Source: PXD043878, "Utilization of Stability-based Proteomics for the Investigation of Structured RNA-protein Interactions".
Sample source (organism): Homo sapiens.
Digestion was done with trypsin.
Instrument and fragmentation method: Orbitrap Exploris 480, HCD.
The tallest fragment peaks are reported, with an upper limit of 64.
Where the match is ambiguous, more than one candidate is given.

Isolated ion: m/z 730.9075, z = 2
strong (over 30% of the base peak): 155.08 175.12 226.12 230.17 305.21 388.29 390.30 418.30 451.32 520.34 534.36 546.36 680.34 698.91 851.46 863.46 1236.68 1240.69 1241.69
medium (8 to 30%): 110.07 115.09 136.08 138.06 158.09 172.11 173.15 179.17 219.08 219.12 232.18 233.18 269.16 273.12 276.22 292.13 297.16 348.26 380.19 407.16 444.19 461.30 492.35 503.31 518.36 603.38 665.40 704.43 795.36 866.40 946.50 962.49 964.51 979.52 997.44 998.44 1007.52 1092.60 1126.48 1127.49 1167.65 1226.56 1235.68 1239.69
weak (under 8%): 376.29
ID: (tmtpro)-LQGEMM(ox)K(tmtpro)
P(correct): 95%
Elemental formula: C50[13C]14H111N11[15N]4O18S2; Calculated monoisotopic mass: 1459.8024 Da; Mass error: -1.3 ppm; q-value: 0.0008; Protein match: Vesicle-associated membrane protein-associated protein A (VAPA, Q9P0L0); Protein positions: 182-188; Precursor neutral mass: 1459.800 Da
Fragment assignments: 305.21 (whole tag), 390.30 (a(1)+), 418.30 (b(1)+), 451.32 (y(1)+), 518.36 (a(2)+), 534.36 (y(2)-CH4SO+), 546.36 (b(2)+), 603.38 (b(3)+), 665.40 (y(3)-CH4SO+), 698.91 (prec-CH4SO++), 851.46 (y(5)-CH4SO+), 863.46 (b(5)+), 946.50 (b(6)-CH4SO+), 979.52 (y(6)-CH4SO+)